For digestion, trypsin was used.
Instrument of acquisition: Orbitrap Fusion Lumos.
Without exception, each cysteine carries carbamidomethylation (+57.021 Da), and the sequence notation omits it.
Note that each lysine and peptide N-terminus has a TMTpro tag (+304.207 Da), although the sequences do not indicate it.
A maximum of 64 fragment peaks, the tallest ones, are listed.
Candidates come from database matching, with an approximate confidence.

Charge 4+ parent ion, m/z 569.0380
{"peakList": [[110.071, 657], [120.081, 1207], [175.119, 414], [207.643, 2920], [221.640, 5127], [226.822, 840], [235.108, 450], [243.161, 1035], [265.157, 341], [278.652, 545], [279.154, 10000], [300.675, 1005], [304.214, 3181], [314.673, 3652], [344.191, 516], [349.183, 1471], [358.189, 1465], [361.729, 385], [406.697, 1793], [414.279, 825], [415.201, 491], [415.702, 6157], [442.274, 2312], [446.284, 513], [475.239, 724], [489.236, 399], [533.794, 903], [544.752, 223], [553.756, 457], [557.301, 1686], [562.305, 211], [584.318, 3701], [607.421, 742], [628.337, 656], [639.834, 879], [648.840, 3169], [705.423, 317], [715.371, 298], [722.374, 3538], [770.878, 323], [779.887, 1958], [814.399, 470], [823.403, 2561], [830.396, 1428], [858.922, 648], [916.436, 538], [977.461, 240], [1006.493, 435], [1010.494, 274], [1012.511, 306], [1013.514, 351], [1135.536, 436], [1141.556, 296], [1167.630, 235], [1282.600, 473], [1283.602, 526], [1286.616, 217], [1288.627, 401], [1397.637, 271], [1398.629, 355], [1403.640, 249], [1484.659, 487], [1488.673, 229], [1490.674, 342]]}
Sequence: HDASDFETNTEDKR [0.99]
Formula: C83[13C]14H151N23[15N]4O35
Calculated mass: 2272.1217 Da
Precursor error: +0.5 ppm
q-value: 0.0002
Observed mass: 2272.123 Da
Peak identities:
m/z 279.154: b2++
m/z 415.702: b5++
m/z 221.640: b1++
m/z 584.318: y7++
m/z 314.673: b3++
m/z 722.374: y9++
m/z 304.214: y2++
m/z 648.840: y8++
m/z 823.403: y11++
m/z 442.274: b1+
m/z 779.887: y10++
m/z 406.697: b5-H2O++
m/z 557.301: b2+
m/z 349.183: b4-H2O++
m/z 358.189: b4++
m/z 830.396: b5+
m/z 120.081: F immonium
m/z 533.794: y6++
m/z 639.834: y8-H2O++
m/z 414.279: a1+
m/z 607.421: y2+
m/z 110.071: H immonium
m/z 628.337: b3+
m/z 858.922: y12++
m/z 916.436: y13++
m/z 814.399: y11-H2O++
m/z 553.756: b7++
m/z 175.119: y1+
m/z 489.236: b6++
m/z 361.729: y3++
m/z 770.878: y10-H2O++
m/z 705.423: y3-NH3+
m/z 715.371: b4+
m/z 977.461: b6+
m/z 1167.630: y7+
m/z 544.752: b7-H2O++